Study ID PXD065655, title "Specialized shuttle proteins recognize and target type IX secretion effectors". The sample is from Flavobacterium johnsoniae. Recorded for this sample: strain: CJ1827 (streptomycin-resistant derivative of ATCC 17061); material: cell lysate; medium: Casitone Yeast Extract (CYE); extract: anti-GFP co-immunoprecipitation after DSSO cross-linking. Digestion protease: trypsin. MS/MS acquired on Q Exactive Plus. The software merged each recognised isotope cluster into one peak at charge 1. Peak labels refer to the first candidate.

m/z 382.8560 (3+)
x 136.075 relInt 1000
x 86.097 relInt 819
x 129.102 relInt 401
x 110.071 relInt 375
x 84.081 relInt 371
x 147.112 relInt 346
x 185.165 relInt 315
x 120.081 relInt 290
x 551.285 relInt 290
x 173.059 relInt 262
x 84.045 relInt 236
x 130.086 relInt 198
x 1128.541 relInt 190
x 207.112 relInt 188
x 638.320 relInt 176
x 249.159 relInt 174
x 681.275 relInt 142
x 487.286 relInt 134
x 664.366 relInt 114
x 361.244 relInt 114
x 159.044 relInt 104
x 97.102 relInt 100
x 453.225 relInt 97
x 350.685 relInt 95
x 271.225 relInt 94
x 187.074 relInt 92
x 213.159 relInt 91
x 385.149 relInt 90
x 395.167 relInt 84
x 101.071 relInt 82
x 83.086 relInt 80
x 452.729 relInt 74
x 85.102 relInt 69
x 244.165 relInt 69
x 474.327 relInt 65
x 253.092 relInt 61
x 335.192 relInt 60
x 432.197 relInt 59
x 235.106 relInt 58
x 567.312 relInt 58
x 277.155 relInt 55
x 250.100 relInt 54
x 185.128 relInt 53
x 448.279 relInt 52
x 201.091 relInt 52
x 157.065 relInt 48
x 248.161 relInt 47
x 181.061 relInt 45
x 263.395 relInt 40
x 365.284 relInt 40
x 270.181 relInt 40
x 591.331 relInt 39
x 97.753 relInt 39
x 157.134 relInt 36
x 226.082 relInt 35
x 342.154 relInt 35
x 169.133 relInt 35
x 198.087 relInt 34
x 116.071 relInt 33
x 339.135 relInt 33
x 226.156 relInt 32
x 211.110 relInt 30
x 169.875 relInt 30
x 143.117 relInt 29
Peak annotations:
147.112  y1 +K
248.161  y2 +T
335.192  y3 +S
448.279  y4 +L
350.685  y6++ +DH
452.729  y8++ +GF
129.102  y1-H2O
130.086  y1-NH3
116.071  y2-NH3++
226.082  b2-NH3
681.275  b6-H2O
101.071  a1
84.045  Imm-Q-NH3
84.081  Imm-K-NH3
86.097  Imm-L/I
110.071  Imm-H
120.081  Imm-F
Candidates: {"QNGFDHLSTK": "almost certain, 99%"}
PTMs: none
Formula: C49H75N15O17
Species: Flavobacterium johnsoniae
Measured neutral mass: 1145.546 Da